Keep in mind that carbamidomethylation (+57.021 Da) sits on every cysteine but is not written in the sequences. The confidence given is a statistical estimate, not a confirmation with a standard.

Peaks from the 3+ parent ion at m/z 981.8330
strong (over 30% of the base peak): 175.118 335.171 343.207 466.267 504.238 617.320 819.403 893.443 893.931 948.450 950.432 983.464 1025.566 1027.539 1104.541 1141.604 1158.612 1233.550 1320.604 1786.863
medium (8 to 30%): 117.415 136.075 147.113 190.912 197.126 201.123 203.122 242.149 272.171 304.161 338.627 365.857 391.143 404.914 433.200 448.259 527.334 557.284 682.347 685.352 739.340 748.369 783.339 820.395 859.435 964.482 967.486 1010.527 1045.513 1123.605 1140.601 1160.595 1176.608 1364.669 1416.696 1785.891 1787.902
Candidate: MVGTGVTVNSVLPGPTLSEGVEAMLAEER - good
Modifications: none
Chemical formula: C125H211N33O44S2
Theoretical neutral mass: 2942.4729 Da
Source protein: Short-chain dehydrogenase/reductase (RL2295, Q1MGY0)
Species: Rhizobium johnstonii
Order taken from the database: M1-N9, S10-L12, P13-L17, S18-E19, G20-V21
Peak annotations: 948.45 is y8; 1104.54 is y10; 504.24 is y4; 1158.61 is b12; 1320.60 is y12; 819.40 is y7; 893.44 is y17++; 1027.54 is b11-H2O; 617.32 is y5; 175.12 is y1; 1141.60 is b12-NH3; 466.27 is internal PGPTL; 1416.70 is y13-NH3; 1785.89 is y17; 304.16 is y2; 201.12 is internal VT; 1140.60 is b12-H2O; 748.37 is y6; 859.44 is b9; 203.12 is a2; 433.20 is y3

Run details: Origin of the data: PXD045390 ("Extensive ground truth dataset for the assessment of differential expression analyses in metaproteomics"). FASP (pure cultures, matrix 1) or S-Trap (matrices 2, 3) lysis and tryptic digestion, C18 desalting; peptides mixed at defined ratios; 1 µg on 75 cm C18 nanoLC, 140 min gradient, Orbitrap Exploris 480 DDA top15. Protein cleavage by trypsin. The peptide ions were fragmented by HCD; the mass spectrometer was Orbitrap Exploris 480.